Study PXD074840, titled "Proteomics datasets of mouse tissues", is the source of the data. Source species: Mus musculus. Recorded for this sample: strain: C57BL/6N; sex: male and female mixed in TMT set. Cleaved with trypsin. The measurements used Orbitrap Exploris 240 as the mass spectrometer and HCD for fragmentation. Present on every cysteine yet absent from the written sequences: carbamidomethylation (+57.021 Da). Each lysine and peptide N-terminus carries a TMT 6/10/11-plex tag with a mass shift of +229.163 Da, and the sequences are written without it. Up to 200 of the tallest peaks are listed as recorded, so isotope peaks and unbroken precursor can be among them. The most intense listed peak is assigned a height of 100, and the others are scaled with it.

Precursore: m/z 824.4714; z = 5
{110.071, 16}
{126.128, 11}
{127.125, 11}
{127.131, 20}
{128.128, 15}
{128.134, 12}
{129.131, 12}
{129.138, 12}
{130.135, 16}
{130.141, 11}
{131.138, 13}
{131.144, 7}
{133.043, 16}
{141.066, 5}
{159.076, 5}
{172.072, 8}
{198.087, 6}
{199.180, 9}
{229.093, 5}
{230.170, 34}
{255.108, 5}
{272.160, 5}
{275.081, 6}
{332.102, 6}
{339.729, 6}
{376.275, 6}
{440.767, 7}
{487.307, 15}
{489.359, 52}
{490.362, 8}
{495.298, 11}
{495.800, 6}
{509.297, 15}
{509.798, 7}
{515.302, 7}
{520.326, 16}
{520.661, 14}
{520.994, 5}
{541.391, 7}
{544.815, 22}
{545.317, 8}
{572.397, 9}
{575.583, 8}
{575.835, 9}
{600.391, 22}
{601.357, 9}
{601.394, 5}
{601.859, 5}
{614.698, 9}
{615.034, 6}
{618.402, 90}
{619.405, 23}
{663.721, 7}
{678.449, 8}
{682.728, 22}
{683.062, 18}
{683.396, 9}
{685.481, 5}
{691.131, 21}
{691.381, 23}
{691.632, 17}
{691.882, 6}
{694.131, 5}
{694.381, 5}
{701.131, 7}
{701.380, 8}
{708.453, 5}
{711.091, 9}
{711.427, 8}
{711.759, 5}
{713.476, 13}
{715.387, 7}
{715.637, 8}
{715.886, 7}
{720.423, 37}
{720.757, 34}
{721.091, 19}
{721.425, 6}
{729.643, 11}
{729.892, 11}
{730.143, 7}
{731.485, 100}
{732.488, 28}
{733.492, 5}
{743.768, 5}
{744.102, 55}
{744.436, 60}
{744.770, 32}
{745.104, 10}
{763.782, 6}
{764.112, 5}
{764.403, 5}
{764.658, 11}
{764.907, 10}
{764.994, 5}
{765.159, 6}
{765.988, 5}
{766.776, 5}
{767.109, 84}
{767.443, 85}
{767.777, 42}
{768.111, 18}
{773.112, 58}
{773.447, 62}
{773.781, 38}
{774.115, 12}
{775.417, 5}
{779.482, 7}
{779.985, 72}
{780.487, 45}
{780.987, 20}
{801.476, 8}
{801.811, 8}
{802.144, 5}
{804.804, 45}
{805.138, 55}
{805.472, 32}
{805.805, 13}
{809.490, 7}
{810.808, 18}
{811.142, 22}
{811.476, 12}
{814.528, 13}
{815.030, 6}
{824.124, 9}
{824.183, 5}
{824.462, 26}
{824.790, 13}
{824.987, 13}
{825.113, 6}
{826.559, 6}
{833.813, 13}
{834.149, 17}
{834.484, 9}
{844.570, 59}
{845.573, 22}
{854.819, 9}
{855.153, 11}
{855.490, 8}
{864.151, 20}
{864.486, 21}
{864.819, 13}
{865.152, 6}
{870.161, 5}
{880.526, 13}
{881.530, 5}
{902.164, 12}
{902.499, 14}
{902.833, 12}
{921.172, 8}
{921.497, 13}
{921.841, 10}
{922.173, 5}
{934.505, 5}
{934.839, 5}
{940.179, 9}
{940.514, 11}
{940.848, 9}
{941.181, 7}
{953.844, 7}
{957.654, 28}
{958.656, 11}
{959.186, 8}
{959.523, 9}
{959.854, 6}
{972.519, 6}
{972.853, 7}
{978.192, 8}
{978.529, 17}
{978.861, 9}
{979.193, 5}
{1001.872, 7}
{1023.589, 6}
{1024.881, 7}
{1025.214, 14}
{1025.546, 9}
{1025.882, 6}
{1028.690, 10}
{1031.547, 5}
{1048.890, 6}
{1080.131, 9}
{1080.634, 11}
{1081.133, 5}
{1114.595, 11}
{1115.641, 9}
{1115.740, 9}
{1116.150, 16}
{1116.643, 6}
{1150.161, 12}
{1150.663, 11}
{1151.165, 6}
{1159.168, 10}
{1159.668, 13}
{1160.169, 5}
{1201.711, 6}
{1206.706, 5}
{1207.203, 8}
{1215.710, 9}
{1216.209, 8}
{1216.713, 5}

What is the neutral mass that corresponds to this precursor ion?
In daltons, 4117.321, from (m/z − 1.00728) × 5.

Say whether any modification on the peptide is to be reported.
No, none to report.

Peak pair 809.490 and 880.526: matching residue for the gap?
A gap of 71.036 fits alanine (A), residue mass 71.037.

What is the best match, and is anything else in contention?
IVVHMAHALKPGEFGLASICNGGGGASALLIEKL [high, 99%]

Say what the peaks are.
mz,ion
110.071,H immonium
126.128,tag reporter
127.125,tag reporter
127.131,tag reporter
128.128,tag reporter
128.134,tag reporter
129.131,tag reporter
129.138,tag reporter
130.135,tag reporter
130.141,tag reporter
131.138,tag reporter
131.144,tag reporter
133.043,C(cam) immonium
141.066,internal-AS-H2O
159.076,internal-AS
172.072,internal-NG
229.093,internal-NGG
230.170,whole tag
272.160,internal-LAS
275.081,internal-CN
332.102,internal-CNG
339.729,b4++
440.767,b6++
487.307,internal-EK
489.359,y2
490.362,y2 iso1
509.297,b7++
509.798,b7++ iso1
520.326,b10+++
520.661,b10+++ iso1
520.994,b10+++ iso2
541.391,b3
544.815,b8++
545.317,b8++ iso1
600.391,y3-H2O
601.357,b9++
601.394,y3-H2O iso1
601.859,b9++ iso1
614.698,b13+++
615.034,b13+++ iso1
618.402,y3
619.405,y3 iso1
663.721,b14+++
678.449,b4
682.728,b15+++
683.062,b15+++ iso1
683.396,b15+++ iso2
713.476,y4-H2O
720.423,b16+++
720.757,b16+++ iso1
721.091,b16+++ iso2
721.425,b16+++ iso3
731.485,y4
732.488,y4 iso1
733.492,y4 iso2
744.102,b17+++
744.436,b17+++ iso1
744.770,b17+++ iso2
745.104,b17+++ iso3
773.112,b18+++
773.447,b18+++ iso1
773.781,b18+++ iso2
774.115,b18+++ iso3
779.985,b10++
780.487,b10++ iso1
780.987,b10++ iso2
809.490,b5
810.808,b19+++
811.142,b19+++ iso1
811.476,b19+++ iso2
826.559,y5-H2O
844.570,y5
845.573,y5 iso1
864.151,b20+++
864.486,b20+++ iso1
864.819,b20+++ iso2
865.152,b20+++ iso3
880.526,b6
881.530,b6 iso1
902.164,b21+++
902.499,b21+++ iso1
902.833,b21+++ iso2
921.172,b22+++
940.179,b23+++
940.514,b23+++ iso1
940.848,b23+++ iso2
941.181,b23+++ iso3
957.654,y6
958.656,y6 iso1
959.186,b24+++
959.523,b24+++ iso1
959.854,b24+++ iso2
978.192,b25+++
978.529,b25+++ iso1
978.861,b25+++ iso2
979.193,b25+++ iso3
1001.872,b26+++
1023.589,b15++
1028.690,y7
1080.131,b16++
1080.634,b16++ iso1
1081.133,b16++ iso2
1115.641,b17++
1116.150,b17++ iso1
1116.643,b17++ iso2
1150.161,b18-H2O++
1150.663,b18-H2O++ iso1
1151.165,b18-H2O++ iso2
1159.168,b18++
1159.668,b18++ iso1
1160.169,b18++ iso2
1201.711,b9
1206.706,b19-H2O++
1207.203,b19-NH3++
1215.710,b19++
1216.209,b19++ iso1
1216.713,b19++ iso2

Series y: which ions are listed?
y2, y3, y4, y5, y6 and y7.

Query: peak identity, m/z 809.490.
At m/z 809.490: b5, corresponding to the first 5 residues (IVVHM), charge 1+.

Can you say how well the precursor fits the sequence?
The computed m/z is 824.4703; the error is therefore +1.3 ppm.